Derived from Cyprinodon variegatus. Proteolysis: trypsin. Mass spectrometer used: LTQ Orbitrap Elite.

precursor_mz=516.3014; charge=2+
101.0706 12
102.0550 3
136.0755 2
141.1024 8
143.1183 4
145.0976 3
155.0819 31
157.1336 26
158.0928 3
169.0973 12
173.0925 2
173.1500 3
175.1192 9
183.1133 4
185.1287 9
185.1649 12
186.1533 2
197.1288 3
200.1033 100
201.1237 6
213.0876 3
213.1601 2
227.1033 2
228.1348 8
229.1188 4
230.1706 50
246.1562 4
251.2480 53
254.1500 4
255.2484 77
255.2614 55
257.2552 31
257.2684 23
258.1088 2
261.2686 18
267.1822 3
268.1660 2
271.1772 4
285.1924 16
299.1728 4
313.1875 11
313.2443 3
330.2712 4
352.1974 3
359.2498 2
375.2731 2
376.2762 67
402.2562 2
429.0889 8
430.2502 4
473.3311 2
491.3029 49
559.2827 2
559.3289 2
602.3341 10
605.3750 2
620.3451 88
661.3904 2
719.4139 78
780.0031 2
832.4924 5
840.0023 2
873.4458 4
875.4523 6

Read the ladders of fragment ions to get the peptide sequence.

Precursor: m/z 516.3014; charge: 2+; neutral mass: 1030.588 Da.

The y series is read from the C-terminus and starts from water plus a proton (19.018):
y1 376.2762: +357.2584 = K(+229.16)
y2 491.3029: +115.0267 = D
y3 620.3451: +129.0422 = E
y4 719.4139: +99.0688 = V
y5 832.4924: +113.0785 = L/I
Final y -> MH+: 199.10 = possibly A + Q

The b-ion series, read from the N-terminus, with a start of 1.007 (one proton):
b(n) 200.1033: +199.0960 = possibly A + Q
b(n) 313.1875: +113.0842 = L/I

Partial sequence: <199.0960>LVEDK(tmt). I and L are not distinguished.

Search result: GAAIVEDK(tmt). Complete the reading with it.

199.0960 Da is GAA, whose residues add up to 199.096.
The peptide's calculated mass is 1030.586 Da.

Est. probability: 0.99
Assigned peaks:
101.0706  a2
102.0550  imm(E)
157.1336  internal-AI-CO
185.1287  internal-AI
185.1649  internal-IV-CO
200.1033  b3
201.1237  internal-VE-CO
213.1601  internal-IV
229.1188  internal-VE
230.1706  cleaved tag
285.1924  a4
313.1875  b4
359.2498  y1-NH3
376.2762  y1
491.3029  y2
602.3341  y3-H2O
620.3451  y3
719.4139  y4
832.4924  y5